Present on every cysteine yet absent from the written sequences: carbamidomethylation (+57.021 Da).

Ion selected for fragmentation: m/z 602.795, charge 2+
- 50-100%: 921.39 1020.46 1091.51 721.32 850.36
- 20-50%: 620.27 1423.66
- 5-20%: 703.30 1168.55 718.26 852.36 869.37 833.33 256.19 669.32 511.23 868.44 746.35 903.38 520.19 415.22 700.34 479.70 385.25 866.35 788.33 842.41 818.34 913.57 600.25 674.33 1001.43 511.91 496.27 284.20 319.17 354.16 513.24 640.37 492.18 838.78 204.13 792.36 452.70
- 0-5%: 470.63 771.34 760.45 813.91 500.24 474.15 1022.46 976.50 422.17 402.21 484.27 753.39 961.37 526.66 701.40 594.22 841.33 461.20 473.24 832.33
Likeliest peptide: LAVAETWDN[Deamidated]GK, 98%
Mods: deamidation on N9; Monoisotopic mass: 1203.5772 Da; Explained intensity: 55%; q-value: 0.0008; Measured neutral mass: 1203.575 Da
Fragment assignments: 204.13: y2 | 284.20: b3 | 319.17: y3 | 461.20: y8²⁺ | 484.27: b5 | 620.27: y5 | 703.30: y6-H2O | 721.32: y6 | 753.39: b7-H2O | 833.33: y7-NH3 | 850.36: y7 | 903.38: y8-H2O | 921.39: y8 | 1020.46: y9 | 1091.51: y10

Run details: Digestion enzyme: trypsin. MS/MS acquired on timsTOF Pro.